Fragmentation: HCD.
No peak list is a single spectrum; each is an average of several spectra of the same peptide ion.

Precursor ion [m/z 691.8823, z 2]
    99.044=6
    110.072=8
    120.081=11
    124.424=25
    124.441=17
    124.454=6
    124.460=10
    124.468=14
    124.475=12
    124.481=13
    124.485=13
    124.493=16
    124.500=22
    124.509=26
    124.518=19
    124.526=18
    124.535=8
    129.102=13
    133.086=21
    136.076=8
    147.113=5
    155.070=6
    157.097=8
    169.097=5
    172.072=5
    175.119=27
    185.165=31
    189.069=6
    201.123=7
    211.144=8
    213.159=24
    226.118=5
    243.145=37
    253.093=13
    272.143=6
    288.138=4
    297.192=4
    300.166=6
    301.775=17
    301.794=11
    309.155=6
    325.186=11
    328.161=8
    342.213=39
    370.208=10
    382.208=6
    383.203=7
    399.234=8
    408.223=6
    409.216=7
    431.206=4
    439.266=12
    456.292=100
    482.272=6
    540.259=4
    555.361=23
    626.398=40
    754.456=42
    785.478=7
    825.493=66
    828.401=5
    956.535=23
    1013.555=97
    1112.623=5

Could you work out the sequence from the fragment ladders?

Precursor record: m/z 691.8823 | charge 2+ | neutral mass 1381.750 Da.

y series, read from the C-terminus, starting from water plus a proton (19.018):
y1 175.119: +156.101 = R
y(n) 456.292: +281.173 = an unassigned stretch
y(n) 555.361: +99.069 = V
y(n) 626.398: +71.037 = A
y(n) 754.456: +128.058 = Q
y(n) 825.493: +71.037 = A
y(n) 956.535: +131.042 = M
y(n) 1013.555: +57.020 = G
y(n) 1112.623: +99.068 = V
Delta (MH+ - last y): 270.13 = a gap (could be N + R, in either order)

The b ladder begins at 1.007 (a proton) and is read from the N-terminus:
b(n) 157.097: +156.090 = a gap (could be R, or G + V, in either order)
b(n) 370.208: +213.111 = a gap (could be G + R, or N + V, in either order)
b(n) 828.401: +458.193 = an unassigned stretch

The complement of y 1112.623 lies 114.04 from b 157.097: a mass that would fit N, or G + G

Sequence with mass gaps: [156.090 Da][114.04 Da]VGMAQAV[281.173 Da]R.

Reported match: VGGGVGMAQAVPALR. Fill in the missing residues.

156.090 = VG (calculated 156.090)
114.04 = GG (calculated 114.043)
281.173 = PAL (calculated 281.174)
The peptide's calculated mass is 1381.750 Da.

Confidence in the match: 99%
Fragment assignments:
175.12 y1
456.29 y4
555.36 y5
626.40 y6
754.46 y7
825.49 y8
956.54 y9
1013.56 y10
1112.62 y11
157.10 b2
370.21 b5
828.40 b10
342.21 y3-NH3
439.27 y4-NH3
409.22 b6-H2O
540.26 b7-H2O
129.10 a2
169.10 internal PA
172.07 internal GGG
189.07 internal GM
288.14 internal VGM